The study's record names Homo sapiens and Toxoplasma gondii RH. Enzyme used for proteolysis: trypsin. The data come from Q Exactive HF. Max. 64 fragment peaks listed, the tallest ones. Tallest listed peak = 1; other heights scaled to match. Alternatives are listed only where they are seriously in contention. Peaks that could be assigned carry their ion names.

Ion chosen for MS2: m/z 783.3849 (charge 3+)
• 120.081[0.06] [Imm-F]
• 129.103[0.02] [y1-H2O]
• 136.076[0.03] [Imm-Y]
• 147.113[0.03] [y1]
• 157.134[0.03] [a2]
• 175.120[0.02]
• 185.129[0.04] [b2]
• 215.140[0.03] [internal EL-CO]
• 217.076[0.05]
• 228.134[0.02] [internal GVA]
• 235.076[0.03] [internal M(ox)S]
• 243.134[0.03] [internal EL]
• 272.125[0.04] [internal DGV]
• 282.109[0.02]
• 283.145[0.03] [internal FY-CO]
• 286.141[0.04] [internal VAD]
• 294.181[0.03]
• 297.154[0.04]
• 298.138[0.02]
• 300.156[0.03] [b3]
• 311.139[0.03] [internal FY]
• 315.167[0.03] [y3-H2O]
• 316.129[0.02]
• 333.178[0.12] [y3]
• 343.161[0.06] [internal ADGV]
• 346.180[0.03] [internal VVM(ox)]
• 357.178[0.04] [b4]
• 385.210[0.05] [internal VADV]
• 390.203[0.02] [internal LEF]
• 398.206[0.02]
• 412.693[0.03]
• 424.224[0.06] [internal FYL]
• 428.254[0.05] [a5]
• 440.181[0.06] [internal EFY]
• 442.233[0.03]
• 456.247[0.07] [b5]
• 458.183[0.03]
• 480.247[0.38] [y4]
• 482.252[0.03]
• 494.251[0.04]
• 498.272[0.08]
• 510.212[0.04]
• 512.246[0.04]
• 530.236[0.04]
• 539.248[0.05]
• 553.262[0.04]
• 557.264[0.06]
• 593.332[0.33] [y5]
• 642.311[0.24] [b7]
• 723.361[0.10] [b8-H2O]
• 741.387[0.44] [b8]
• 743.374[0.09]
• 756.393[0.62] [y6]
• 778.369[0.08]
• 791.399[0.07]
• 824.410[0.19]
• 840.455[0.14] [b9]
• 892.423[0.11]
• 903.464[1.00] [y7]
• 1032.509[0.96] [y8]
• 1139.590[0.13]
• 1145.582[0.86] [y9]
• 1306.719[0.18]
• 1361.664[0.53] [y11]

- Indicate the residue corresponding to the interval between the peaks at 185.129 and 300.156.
  Here the gap is 115.027, a match for aspartate (D) with its residue mass of 115.027.

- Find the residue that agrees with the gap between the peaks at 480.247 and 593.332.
  Between the peaks lies a gap of 113.085, matching leucine or isoleucine (L/I), for which the residue mass is 113.084.

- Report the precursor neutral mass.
  It is 2347.133 Da, since (m/z − 1.00728) × 3 gives that value.

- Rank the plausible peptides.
  LADGVADVVM(ox)SELEFYLFGEK
Confidence: 0.99
Not ruled out: n/a